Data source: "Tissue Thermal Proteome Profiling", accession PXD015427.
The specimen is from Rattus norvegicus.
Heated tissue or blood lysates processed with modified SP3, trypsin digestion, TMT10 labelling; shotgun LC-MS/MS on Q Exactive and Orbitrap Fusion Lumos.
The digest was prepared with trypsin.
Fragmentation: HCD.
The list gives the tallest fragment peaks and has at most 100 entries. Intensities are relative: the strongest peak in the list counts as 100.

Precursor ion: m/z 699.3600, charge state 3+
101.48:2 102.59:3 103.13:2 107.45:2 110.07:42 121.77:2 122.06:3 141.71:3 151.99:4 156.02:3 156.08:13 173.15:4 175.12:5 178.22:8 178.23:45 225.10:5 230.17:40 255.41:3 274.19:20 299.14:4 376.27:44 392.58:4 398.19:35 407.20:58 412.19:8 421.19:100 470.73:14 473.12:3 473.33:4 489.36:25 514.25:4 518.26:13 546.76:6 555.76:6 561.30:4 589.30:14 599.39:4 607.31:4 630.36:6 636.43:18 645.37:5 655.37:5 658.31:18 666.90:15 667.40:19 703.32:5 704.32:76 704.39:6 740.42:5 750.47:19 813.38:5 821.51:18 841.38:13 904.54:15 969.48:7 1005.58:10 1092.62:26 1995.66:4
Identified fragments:
| m/z | ion |
|---|---|
| 376.27 | y1 +K[TMT6plex] |
| 489.36 | y2 +L |
| 636.43 | y3 +F |
| 750.47 | y4 +N |
| 821.51 | y5 +A |
| 518.26 | b3 +[TMT6plex]-GAC[Carbamidomethyl] |
| 589.30 | b4 +A |
| 704.32 | b5 +N[Deamidated] |
| 841.38 | b6 +H |
| 421.19 | b6 2+ |
| 470.73 | b7 2+ +V |
| 514.25 | b8 2+ +S |
| 904.54 | y6-CH4SO |
| 1092.62 | y8-CH4SO |
| 412.19 | b6-H2O 2+ |
| 555.76 | b9-H2O 2+ |
| 561.30 | a4 |
| 813.38 | a6 |
| 110.07 | imm(H) |
| 230.17 | whole tag |
Matches:
* [TMT6plex]-GAC[Carbamidomethyl]AN[Deamidated]HVSTM[Oxidation]ANFLK[TMT6plex] [0.99]
Chemical formula: C84[13C]8H148N22[15N]2O27S2
Explained intensity: 59%
Backbone bonds with an ion: 11 of 14
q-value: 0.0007
Organism: Rattus norvegicus
Precursor neutral mass: 2095.058 Da
Residues whose order the peaks leave open: G1-C3, T9-M10